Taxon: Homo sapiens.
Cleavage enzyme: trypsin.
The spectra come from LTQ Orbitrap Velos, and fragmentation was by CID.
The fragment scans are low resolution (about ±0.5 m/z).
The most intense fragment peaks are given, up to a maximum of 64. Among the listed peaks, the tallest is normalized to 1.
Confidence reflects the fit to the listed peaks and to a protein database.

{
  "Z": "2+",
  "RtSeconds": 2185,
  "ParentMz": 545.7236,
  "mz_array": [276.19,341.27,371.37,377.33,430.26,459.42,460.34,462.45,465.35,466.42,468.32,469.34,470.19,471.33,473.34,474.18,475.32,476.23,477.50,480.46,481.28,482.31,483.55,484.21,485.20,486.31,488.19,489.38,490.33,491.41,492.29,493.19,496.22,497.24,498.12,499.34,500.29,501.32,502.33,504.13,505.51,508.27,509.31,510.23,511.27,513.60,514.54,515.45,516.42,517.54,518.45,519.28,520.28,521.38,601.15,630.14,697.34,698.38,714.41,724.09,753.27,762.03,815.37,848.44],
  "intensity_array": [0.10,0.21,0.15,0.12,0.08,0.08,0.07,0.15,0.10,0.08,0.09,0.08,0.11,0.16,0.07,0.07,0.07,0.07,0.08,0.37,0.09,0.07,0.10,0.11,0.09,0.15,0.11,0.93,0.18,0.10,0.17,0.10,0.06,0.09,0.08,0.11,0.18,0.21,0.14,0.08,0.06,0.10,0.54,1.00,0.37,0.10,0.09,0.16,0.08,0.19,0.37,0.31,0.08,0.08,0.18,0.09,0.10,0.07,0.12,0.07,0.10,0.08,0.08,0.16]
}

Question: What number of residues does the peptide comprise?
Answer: It contains 8 residues.

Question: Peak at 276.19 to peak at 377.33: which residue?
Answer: With a residue mass of 101.05, threonine (T) matches the gap of 101.14.

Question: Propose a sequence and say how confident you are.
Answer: [Acetyl]-AEY[Phospho]DLTTR
Estimated confidence: confident, 99%
Could also be: none

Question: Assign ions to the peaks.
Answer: 276.19 [y2] | 377.33 [y3] | 468.32 [b3-H2O] | 473.34 [y4-NH3] | 486.31 [b3] | 489.38 [y7 2+] | 601.15 [b4] | 714.41 [b5] | 815.37 [b6] | 848.44 [y6]